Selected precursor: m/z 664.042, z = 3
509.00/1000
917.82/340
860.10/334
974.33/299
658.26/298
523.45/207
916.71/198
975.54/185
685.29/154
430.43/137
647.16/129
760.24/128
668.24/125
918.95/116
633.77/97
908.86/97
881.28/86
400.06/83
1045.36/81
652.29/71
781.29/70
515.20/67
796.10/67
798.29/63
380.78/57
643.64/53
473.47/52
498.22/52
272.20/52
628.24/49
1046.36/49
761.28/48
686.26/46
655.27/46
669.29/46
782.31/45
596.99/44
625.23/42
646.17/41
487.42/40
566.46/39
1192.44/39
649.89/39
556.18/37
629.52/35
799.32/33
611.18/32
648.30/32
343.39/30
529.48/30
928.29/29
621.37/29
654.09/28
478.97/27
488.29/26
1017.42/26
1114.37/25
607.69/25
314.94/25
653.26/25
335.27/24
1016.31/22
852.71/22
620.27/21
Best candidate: [TMT6plex]-GISC[Carbamidomethyl]LVDAFLGISRPR [very strong]
Mods: a TMT 6/10/11-plex tag on the N-terminus and carbamidomethylation on C4 | Theoretical neutral mass: 1989.1033 Da | Bond coverage: 11 of 15 | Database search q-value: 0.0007 | Source protein: Ral GTPase-activating protein subunit beta (Ralgapb, Q8BQZ4) | Organism: Mus musculus
Peak labels:
y4 515.20
y5 628.24
y6 685.29
y7 798.29
y9++ 509.00
b2 400.06
b4 647.16
b5 760.24
b7 974.33
b8 1045.36
b8++ 523.45
b9 1192.44
b14++ 860.10
b15++ 908.86
y5-NH3 611.18
y6-NH3 668.24
y7-NH3 781.29
precursor-H2O+++ 658.26
b4 isotope 648.30
y6-NH3 isotope 669.29
y6 isotope 686.26
b5 isotope 761.28
y7-NH3 isotope 782.31
y7 isotope 799.32
b8 isotope 1046.36

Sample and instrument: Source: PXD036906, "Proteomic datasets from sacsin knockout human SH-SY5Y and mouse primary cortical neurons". Sample organism: Mus musculus. Peptides were produced with trypsin as the protease. The experiment used CID for fragmentation. Fragment masses are of low resolution, good to about 0.5 m/z.